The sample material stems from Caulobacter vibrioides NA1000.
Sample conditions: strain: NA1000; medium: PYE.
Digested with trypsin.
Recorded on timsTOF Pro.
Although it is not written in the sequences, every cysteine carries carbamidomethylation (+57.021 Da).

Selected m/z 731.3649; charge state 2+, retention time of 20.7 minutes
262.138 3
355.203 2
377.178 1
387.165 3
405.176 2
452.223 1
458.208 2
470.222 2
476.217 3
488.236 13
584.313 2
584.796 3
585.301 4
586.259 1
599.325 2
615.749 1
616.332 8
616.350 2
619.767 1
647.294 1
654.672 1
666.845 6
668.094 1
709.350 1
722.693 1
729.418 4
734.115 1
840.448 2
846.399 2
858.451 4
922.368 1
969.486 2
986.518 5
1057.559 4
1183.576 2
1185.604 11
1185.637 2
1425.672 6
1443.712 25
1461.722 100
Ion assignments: {"262.138": "y2+ +DK", "488.236": "y4+ +PE", "616.332": "y5+ +K", "729.418": "y6+ +L", "858.451": "y7+ +E", "986.518": "y8+ +Q", "1057.559": "y9+ +A", "1185.604": "y10+ +Q", "666.845": "y11++ +F", "405.176": "b3+ +EFQ", "476.217": "b4+ +A", "846.399": "b7+ +QEL", "470.222": "y4-H2O+", "840.448": "y7-H2O+", "969.486": "y8-NH3+", "584.313": "y10-H2O++", "584.796": "y10-NH3++", "387.165": "b3-H2O+", "458.208": "b4-H2O+", "586.259": "b5-H2O+", "1183.576": "b10-NH3+", "377.178": "a3+", "1461.722": "precursor+", "585.301": "y10-NH3++ M+1"}
Best hit: EFQAQELKPEDK, 0.99
Monoisotopic mass: 1460.7147 Da; Explained intensity: 79%; Cleavages seen: 9 of 11; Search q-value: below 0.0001; Organism: Caulobacter vibrioides; Order not fixed by the main ion series: P9-E10, D11-K12